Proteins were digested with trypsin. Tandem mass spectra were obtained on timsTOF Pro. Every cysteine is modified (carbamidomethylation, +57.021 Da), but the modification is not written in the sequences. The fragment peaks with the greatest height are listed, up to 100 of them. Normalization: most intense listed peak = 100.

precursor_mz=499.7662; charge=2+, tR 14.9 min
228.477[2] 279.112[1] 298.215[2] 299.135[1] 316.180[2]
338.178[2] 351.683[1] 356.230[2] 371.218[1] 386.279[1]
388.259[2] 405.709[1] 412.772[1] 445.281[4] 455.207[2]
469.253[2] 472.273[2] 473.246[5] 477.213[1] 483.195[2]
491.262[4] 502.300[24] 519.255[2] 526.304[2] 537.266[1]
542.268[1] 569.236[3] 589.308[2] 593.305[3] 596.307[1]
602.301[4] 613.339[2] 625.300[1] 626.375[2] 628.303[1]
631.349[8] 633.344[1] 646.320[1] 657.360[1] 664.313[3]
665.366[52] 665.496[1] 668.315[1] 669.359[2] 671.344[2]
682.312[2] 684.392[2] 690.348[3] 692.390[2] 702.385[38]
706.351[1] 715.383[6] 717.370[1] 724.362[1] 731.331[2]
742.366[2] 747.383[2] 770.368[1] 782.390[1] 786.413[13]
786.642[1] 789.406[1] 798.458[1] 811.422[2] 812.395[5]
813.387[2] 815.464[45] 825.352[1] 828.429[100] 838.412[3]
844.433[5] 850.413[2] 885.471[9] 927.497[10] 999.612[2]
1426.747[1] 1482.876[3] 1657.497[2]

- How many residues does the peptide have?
  Residues: 10.

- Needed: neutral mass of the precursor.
  Result 997.518 Da; calc: (m/z − 1.00728) × 2.

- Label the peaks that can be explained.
  y4 = 388.259 | y5 = 445.281 | y6 = 502.300 | y7 = 665.366 | y8 = 828.429 | y9 = 927.497 | b7-H2O = 664.313 | precursor-NH3^2 = 491.262

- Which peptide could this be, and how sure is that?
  {"AVYYGGAGLK": "probable"}

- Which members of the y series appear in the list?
  y4, y5, y6, y7, y8 and y9.

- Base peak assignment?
  m/z 828.429 is identified as y8, representing the last 8 residues (YYGGAGLK), charge 1+.

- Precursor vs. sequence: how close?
  Calculated m/z 499.7689 implies an error of -5.4 ppm.

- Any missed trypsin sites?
  No missed cleavages.